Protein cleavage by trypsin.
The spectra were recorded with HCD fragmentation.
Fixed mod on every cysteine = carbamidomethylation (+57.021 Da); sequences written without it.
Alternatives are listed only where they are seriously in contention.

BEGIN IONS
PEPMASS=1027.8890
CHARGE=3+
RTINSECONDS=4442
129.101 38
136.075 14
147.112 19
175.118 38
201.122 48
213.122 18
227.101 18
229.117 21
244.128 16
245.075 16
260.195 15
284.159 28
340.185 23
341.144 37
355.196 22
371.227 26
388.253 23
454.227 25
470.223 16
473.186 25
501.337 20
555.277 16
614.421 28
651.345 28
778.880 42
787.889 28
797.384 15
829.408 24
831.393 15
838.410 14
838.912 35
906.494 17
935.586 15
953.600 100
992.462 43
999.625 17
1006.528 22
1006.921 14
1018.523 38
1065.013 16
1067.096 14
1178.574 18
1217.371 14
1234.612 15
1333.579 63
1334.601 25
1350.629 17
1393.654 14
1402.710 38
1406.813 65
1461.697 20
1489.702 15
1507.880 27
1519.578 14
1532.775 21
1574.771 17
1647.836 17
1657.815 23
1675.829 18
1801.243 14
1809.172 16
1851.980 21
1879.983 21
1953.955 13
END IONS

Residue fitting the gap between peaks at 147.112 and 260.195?
Subtraction gives 113.083, which matches the residue mass of leucine or isoleucine (L/I) (113.084).

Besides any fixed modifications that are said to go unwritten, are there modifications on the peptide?
Yes, deamidation on Q20.

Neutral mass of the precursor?
3080.645 Da [(m/z − 1.00728) × 3].

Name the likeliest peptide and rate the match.
DLDELSRYPEDKITPENLPQ(deam)ILLQLK
ID confidence: 0.99

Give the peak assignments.
953.600 -> y8, 1406.813 -> y12, 1333.579 -> b11, 201.122 -> a2, 992.462 -> b8, 778.880 -> b13-H2O(2+), 129.101 -> y1-H2O, 1402.710 -> b24-H2O(2+), 341.144 -> internal-PEN, 614.421 -> y5, 787.889 -> b13(2+), 1507.880 -> y13, 371.227 -> y3-NH3, 454.227 -> internal-PENL, 473.186 -> b4, 829.408 -> b7, 388.253 -> y3, 1657.815 -> b14-H2O, 340.185 -> internal-LPQ(deam), 229.117 -> b2, 501.337 -> y4, 1461.697 -> b12, 147.112 -> y1, 227.101 -> internal-PE, 1675.829 -> b14, 1574.771 -> b13, 470.223 -> internal-PEDK, 245.075 -> internal-DE, 1065.013 -> b18(2+), 244.128 -> internal-DK, 1234.612 -> b21(2+), 260.195 -> y2, 838.410 -> b14(2+), 136.075 -> immonium Y

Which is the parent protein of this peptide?
Matrin-3 (MATR3, P43243), residues 121 to 146.